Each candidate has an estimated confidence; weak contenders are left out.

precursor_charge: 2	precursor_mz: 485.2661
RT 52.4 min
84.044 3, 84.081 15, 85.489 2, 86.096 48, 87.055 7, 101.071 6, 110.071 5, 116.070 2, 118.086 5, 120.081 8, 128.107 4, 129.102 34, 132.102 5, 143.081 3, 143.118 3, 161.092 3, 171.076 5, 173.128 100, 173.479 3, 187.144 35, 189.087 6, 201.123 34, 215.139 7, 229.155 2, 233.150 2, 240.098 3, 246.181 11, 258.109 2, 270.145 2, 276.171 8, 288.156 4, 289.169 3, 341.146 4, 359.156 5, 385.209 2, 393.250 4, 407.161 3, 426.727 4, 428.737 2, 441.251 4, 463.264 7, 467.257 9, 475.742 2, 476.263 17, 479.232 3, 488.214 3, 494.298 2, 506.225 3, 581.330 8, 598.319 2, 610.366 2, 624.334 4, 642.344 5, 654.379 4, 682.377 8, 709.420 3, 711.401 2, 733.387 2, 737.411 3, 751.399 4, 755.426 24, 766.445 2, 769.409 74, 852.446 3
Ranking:
- SLSTSTFKV (prob. 0.99)
Modifications: none | Formula: C43H72N10O15 | Monoisotopic mass: 968.5179 Da | Share of listed intensity explained: 62% | Backbone bonds with an ion: 7 of 8 | Protein match: Cation-independent mannose-6-phosphate receptor (IGF2R, P11717) | Position in protein: 1819-1827 | Organism: Homo sapiens
Fragment matches: a2 (173.13), y7 (769.41), L/I immonium (86.10), b2 (201.12), prec-H2O^2 (476.26), K-NH3 immonium (84.08), y2 (246.18), F immonium (120.08), y5 (581.33), y6 (682.38), internal FK (276.17), internal ST (189.09), internal ST-H2O (171.08), y1 (118.09), y3 (393.25), y7-H2O (751.40), b8^2 (426.73), b3 (288.16), internal ST-CO (161.09), b8 (852.45), y4 (494.30), y7^2 (385.21), b3-H2O (270.15), y2-NH3 (229.16)

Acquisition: The sample comes from Homo sapiens. Recorded for this sample: run type: fraction series; strain: SK-N-MC expressing HLA-A*02:01; material: cells; health: Ewing sarcoma; treatment: interferon gamma; dose: 100 IU/mL; time: 24 h; extract: HLA class I peptides (bb7.2 immunoprecipitation); fraction: 9. Digestion enzyme: none used. Spectra were recorded on Orbitrap Fusion using HCD fragmentation.